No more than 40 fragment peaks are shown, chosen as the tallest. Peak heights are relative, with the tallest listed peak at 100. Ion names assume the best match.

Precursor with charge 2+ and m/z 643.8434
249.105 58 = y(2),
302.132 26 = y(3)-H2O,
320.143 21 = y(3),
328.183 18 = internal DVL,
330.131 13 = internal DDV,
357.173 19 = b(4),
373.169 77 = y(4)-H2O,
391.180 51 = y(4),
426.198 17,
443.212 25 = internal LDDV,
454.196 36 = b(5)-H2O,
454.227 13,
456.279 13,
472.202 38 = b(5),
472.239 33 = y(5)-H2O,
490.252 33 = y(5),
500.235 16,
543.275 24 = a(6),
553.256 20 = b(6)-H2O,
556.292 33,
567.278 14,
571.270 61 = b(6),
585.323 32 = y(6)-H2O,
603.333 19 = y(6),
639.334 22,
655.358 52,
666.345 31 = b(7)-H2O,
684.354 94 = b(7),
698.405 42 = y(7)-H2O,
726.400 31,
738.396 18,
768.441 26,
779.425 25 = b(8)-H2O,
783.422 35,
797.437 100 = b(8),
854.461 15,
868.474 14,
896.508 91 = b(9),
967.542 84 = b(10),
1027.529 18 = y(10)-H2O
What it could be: {"AGLDDVLLVAATE": "99%"}
Mods: none
Calculated mass: 1285.6765 Da
Bonds covered: 8 of 12
Taxon: Caulobacter vibrioides

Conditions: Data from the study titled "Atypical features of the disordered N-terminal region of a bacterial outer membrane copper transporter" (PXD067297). The sample comes from Caulobacter vibrioides NA1000. The sample: strain: NA1000; medium: PYE. For digestion, trypsin was used. Instrument for these spectra: timsTOF Pro.